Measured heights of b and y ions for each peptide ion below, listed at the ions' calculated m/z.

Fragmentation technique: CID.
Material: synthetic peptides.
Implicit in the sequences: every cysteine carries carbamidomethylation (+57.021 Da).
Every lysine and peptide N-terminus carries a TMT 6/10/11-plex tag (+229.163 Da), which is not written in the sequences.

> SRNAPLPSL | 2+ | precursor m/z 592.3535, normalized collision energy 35
• 219.1339|9 <y2>
• 316.1867|70 <y3>
• 317.2022|13 <b1>
• 329.6953|6 <b4(2+)>
• 378.2217|17 <b5(2+)>
• 429.2708|3 <y4>
• 434.7637|61 <b6(2+)>
• 473.3033|5 <b2>
• 483.2901|24 <b7(2+)>
• 526.3235|46 <y5>
• 587.3463|3 <b3>
• 658.3834|15 <b4>
• 711.4036|2 <y7>
• 755.4362|4 <b5>
• 867.5047|4 <y8>
• 868.5202|100 <b6>

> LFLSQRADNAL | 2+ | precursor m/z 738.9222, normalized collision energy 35
• 343.2543|12 <b1>
• 487.8029|8 <b6(2+)>
• 490.3227|13 <b2>
• 523.3214|3 <b7(2+)>
• 580.8349|100 <b8(2+)>
• 603.4067|13 <b3>
• 637.8564|18 <b9(2+)>
• 659.3471|16 <y6>
• 673.3749|17 <b10(2+)>
• 690.4388|7 <b4>
• 787.4057|3 <y7>
• 818.4974|9 <b5>
• 874.4377|12 <y8>
• 974.5984|1 <b6>
• 987.5218|12 <y9>
• 1134.5902|22 <y10>
• 1160.6625|1 <b8>

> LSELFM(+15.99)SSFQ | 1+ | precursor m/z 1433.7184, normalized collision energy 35
• 430.2863|5 <b2>
• 559.3289|42 <b3>
• 672.4130|62 <b4>
• 762.3127|2 <y6>
• 819.4814|100 <b5>
• 875.3968|2 <y7>
• 966.5168|53 <b6>
• 1004.4393|1 <y8>
• 1053.5488|44 <b7>
• 1091.4714|3 <y9>
• 1140.5808|48 <b8>
• 1287.6493|66 <b9>

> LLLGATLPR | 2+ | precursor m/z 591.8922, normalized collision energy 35
• 175.1190|5 <y1>
• 272.1717|14 <y2>
• 343.2543|68 <b1>
• 385.2558|7 <y3>
• 456.3383|71 <b2>
• 486.3035|9 <y4>
• 557.3406|10 <y5>
• 569.4224|96 <b3>
• 614.3621|74 <y6>
• 626.4438|19 <b4>
• 697.4810|25 <b5>
• 727.4461|75 <y7>
• 798.5287|52 <b6>
• 840.5302|100 <y8>
• 911.6127|33 <b7>
• 1008.6655|6 <b8>

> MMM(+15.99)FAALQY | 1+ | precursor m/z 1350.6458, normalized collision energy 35
• 492.2512|19 <b2>
• 639.2866|19 <b3>
• 786.3550|28 <b4>
• 857.3921|59 <b5>
• 859.4019|6 <y7>
• 928.4292|100 <b6>
• 1041.5133|94 <b7>
• 1169.5719|81 <b8>

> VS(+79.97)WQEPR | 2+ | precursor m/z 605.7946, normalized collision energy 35
• 175.1190|2 <y1>
• 272.1717|100 <y2>
• 329.2386|6 <b1>
• 401.2143|9 <y3>
• 496.2370|10 <b2>
• 529.2729|7 <y4>
• 682.3163|2 <b3>
• 715.3522|44 <y5>
• 810.3749|12 <b4>
• 882.3506|3 <y6>
• 939.4175|79 <b5>

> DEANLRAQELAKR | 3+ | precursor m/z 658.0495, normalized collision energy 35
• 345.1971|31 <b1>
• 358.7527|25 <y4(2+)>
• 464.7561|22 <b6(2+)>
• 474.2397|25 <b2>
• 500.2747|16 <b7(2+)>
• 522.8218|12 <y7(2+)>
• 545.2769|9 <b3>
• 564.3040|9 <b8(2+)>
• 600.8724|9 <y8(2+)>
• 603.4139|3 <y3>
• 628.8253|41 <b9(2+)>
• 685.3673|6 <b10(2+)>
• 714.4359|6 <y10(2+)>
• 716.4980|22 <y4>
• 720.8859|9 <b11(2+)>
• 749.9544|59 <y11(2+)>
• 772.4039|12 <b5>
• 814.4757|97 <y12(2+)>
• 845.5406|6 <y5>
• 899.5148|100 <b12(2+)>
• 973.5992|3 <y6>
• 1044.6364|12 <y7>
• 1256.6432|6 <b9>

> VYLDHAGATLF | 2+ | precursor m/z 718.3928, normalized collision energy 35
• 329.2386|7 <b1>
• 429.2396|30 <b5(2+)>
• 464.7581|30 <b6(2+)>
• 492.3019|7 <b2>
• 493.2689|63 <b7(2+)>
• 528.7874|100 <b8(2+)>
• 579.3137|93 <y6>
• 605.3860|7 <b3>
• 635.8533|52 <b10(2+)>
• 720.4130|7 <b4>
• 857.4719|33 <b5>
• 928.5090|22 <b6>
• 985.5305|4 <b7>
• 1056.5675|7 <b8>
• 1107.5470|4 <y10>